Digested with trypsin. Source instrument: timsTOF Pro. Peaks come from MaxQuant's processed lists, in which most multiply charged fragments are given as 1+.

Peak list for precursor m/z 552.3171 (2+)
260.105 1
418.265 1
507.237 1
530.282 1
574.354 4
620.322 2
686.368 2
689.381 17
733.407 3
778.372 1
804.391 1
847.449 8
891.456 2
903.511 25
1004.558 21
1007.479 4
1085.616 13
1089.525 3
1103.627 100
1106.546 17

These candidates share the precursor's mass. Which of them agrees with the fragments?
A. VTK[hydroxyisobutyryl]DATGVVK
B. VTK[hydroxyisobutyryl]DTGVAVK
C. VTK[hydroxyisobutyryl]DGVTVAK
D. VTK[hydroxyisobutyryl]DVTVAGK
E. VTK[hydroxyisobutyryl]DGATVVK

Option C: VTK[hydroxyisobutyryl]DGVTVAK. Count of matched b and y ions: 5 for A, 5 for B, 7 for C, 5 for D and 5 for E.

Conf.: 90%
Interpreted peaks: y4+ (418.265), b4+ (530.282), y6+ (574.354), b6+ (686.368), y7+ (689.381), y8+ (903.511), y9+ (1004.558), prec+ (1103.627)